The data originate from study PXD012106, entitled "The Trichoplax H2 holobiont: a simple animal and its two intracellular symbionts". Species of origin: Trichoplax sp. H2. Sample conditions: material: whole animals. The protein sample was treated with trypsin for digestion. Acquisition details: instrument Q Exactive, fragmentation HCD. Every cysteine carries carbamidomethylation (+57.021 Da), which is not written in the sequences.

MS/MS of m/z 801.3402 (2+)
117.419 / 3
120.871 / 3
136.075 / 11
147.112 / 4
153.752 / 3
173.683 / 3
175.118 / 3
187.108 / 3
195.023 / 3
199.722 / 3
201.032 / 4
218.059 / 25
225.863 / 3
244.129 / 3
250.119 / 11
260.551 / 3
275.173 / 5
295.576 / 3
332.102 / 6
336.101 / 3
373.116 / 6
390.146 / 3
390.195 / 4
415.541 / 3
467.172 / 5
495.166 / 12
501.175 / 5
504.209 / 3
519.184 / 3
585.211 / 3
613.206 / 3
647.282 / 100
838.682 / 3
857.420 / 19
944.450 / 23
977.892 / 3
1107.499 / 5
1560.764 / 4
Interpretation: GCNYYSPIPCDQK (confidence 0.99)
Modified residues: only the fixed ones
Precursor error: +0.5 ppm
Intensity explained: 72%
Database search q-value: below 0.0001
Protein match: 6-phosphofructokinase (TRIADDRAFT_28803, B3S470)
Position in protein: 394-406
Order not fixed by the main ion series: G1-C2, P7-I8, P9-C10
Peaks accounted for: 147.11 is y1 +K, 275.17 is y2 +Q, 390.20 is y3 +D, 647.28 is y5 +PC, 857.42 is y7 +PI, 944.45 is y8 +S, 218.06 is b2 +GC, 332.10 is b3 +N, 495.17 is b4 +Y, 467.17 is a4, 373.12 is internal-PCD, 501.18 is internal-PCDQ, 136.08 is Y immonium